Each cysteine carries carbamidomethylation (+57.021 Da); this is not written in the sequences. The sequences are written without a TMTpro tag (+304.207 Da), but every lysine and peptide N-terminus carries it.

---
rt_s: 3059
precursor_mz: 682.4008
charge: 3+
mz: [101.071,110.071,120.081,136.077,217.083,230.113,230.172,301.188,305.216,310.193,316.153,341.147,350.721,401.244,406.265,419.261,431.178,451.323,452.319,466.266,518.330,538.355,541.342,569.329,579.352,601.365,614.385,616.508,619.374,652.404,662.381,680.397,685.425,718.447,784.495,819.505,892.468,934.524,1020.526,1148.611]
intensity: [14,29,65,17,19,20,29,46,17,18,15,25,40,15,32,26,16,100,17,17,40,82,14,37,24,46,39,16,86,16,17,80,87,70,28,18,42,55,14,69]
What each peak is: y1 +K (451.323), y2 +S (538.355), y3 +F (685.425), y4 +V (784.495), b1 +N (419.261), b2 +V (518.330), b3 +T (619.374), b4 +V (718.447), b6 +TD (934.524), b8 +VD (1148.611), b3-H2O (601.365), int TD (217.083), int VTD (316.153), int VTVT (401.244), int TDVD (431.178), imm. F (120.081), cleaved tag (305.216)
ID: NVTVTDVDIVFSK
How sure: 99%
Also possible: n/a
Modified residues: only the fixed ones | Precursor mass error: +5.1 ppm | Share of listed intensity explained: 57% | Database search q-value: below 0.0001 | Protein match: Tubulin polymerization-promoting protein (Tppp, Q7TQD2) | Position in protein: 89-101 | Protein's organism: Mus musculus | Neutral mass: 2044.181 Da

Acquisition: The sample was obtained from Mus musculus. Sample conditions: material: medial prefrontal cortex. Proteins were proteolysed with trypsin. Mass spectrometer: Orbitrap Fusion Lumos.